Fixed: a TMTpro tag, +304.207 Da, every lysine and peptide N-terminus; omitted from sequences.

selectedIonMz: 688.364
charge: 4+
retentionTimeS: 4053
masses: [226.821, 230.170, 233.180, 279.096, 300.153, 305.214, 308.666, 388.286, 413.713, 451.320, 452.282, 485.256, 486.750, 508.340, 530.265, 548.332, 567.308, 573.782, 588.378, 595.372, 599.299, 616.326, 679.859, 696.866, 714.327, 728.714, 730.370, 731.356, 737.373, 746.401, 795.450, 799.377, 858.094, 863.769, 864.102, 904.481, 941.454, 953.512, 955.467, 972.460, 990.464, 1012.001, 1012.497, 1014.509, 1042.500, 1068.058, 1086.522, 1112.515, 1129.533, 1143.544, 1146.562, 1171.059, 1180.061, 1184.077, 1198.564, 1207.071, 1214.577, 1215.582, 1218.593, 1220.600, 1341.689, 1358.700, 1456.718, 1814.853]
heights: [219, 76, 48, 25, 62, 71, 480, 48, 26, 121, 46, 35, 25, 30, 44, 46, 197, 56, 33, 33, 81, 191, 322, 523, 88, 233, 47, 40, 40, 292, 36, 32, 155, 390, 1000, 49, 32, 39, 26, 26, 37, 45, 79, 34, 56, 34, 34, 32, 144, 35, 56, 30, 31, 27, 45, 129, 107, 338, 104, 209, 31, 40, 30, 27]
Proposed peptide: FDYDKDVISSLQDNNGRR (prob. 99%)
Molecular formula: C106[13C]14H190N30[15N]4O39
Monoisotopic mass: 2749.4281 Da
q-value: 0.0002
Protein: Similar to cell wall-associated protein wapA (Bd0109, Q6MRH5)
Residues: 207-224
Order not fixed by the main ion series: D4-K5, L11-Q12, N14-R18
Peak identities: internal DY 279.10; y5-17^2+ 300.15; cleaved tag 305.21; y5^2+ 308.67; b1 452.28; y4-17 485.26; y8^2+ 486.75; y9^2+ 530.27; internal DK 548.33; b2 567.31; y10^2+ 573.78; y5-17 599.30; y5 616.33; y12^2+ 679.86; b6^2+ 696.87; y6-17 714.33; y16^3+ 728.71; b3 730.37; y6 731.36; y13^2+ 737.37; b7^2+ 746.40; y8-17 955.47; y9-17 1042.50; b13^2+ 1068.06; y10-17 1129.53; y10 1146.56; y12-17 1341.69; y12 1358.70; y13-17 1456.72

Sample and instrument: The sample under study is from Bdellovibrio bacteriovorus HD100. Conditions of this sample: strain: HD100 and K-12 MG1655; material: cell pellet; genotype: wild type; medium: Ca/HEPES buffer. The protein sample was treated with trypsin for digestion. Acquired on Orbitrap Fusion Lumos.